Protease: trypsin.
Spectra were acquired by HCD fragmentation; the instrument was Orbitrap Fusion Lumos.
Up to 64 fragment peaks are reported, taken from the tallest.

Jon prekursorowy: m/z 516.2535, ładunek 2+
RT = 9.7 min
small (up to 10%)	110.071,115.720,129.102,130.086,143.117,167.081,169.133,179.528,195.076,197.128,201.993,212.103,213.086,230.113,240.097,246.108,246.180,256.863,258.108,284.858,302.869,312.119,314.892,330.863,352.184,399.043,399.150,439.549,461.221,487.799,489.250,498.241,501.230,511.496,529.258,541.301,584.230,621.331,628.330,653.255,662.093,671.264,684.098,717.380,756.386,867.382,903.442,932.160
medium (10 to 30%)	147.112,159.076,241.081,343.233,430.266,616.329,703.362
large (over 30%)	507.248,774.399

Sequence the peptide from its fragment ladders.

Charge 2+ and m/z 516.2535 put the neutral mass of the precursor at 1030.492 Da.

y series, read from the C-terminus, starting from water plus a proton (19.018):
y1 147.112: +128.094 = K
y2 246.180: +99.068 = V
y3 343.233: +97.053 = P
y4 430.266: +87.033 = S
y5 616.329: +186.063 = E(+57.02)
y6 703.362: +87.033 = S
y7 774.399: +71.037 = A
y8 903.442: +129.043 = E
Gap between the last y ion and the whole peptide (MH+): 128.06 = Q

The match is QEASE(cam)SPVK (calculated mass 1030.493 Da).

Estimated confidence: fairly confident, 90%
Labelled peaks: y1 = 147.112, y2 = 246.180, y3 = 343.233, y4 = 430.266, y5 = 616.329, y6 = 703.362, y6 2+ = 352.184, y7 = 774.399, y8 = 903.442, b2 = 258.108, y1-H2O = 129.102, y1-NH3 = 130.086, y7-H2O = 756.386, b2-H2O = 240.097, b2-NH3 = 241.081, b3-NH3 = 312.119, b4-NH3 = 399.150, b5-H2O = 584.230, b6-H2O = 671.264, b8-H2O = 867.382, a2 = 230.113, prec-H2O 2+ = 507.248, internal-AS = 159.076, internal-PV-CO = 169.133, internal-PV = 197.128